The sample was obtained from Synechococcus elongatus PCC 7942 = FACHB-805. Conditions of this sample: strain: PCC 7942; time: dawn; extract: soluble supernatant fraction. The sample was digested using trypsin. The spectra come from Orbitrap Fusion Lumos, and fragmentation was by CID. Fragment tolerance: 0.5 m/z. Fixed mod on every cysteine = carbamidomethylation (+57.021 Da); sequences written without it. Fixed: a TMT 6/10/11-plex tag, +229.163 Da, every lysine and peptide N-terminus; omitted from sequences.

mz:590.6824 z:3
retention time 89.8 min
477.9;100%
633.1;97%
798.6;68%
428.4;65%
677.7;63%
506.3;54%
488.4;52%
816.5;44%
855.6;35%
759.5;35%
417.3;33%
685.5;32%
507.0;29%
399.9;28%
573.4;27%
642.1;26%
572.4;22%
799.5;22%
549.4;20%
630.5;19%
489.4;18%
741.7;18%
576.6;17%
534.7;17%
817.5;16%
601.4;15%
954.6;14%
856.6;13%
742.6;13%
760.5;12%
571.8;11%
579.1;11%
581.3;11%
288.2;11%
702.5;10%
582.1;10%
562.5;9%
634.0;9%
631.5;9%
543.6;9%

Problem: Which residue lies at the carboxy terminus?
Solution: Arginine, R.

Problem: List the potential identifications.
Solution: DLGAVLGVGGTLAELR
Reliability: almost certain, 99%

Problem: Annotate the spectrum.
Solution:
288.2  y(2)
417.3  y(3)
488.4  y(4)
601.4  y(5)
702.5  y(6)
759.5  y(7)
816.5  y(8)
543.6  y(11)++
685.5  b(5)
855.6  b(7)
954.6  b(8)
477.9  b(8)++
506.3  b(9)++
642.1  b(12)++
677.7  b(13)++
576.6  b(11)-H2O++
633.1  b(12)-H2O++
399.9  y(8)-H2O++ or b(6)++
798.6  b(6) or b(15)++
489.4  y(4) 13C
760.5  y(7) 13C
817.5  y(8) 13C
856.6  b(7) 13C

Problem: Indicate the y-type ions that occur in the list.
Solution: y2, y3, y4, y5, y6, y7, y8 and y11.

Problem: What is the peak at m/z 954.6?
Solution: The peak at m/z 954.6 belongs to b(8), i.e. the first 8 residues (DLGAVLGV), charge 1+.

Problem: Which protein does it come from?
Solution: tRNA pseudouridine synthase B (truB, Q8KIY0), residues 182 to 197.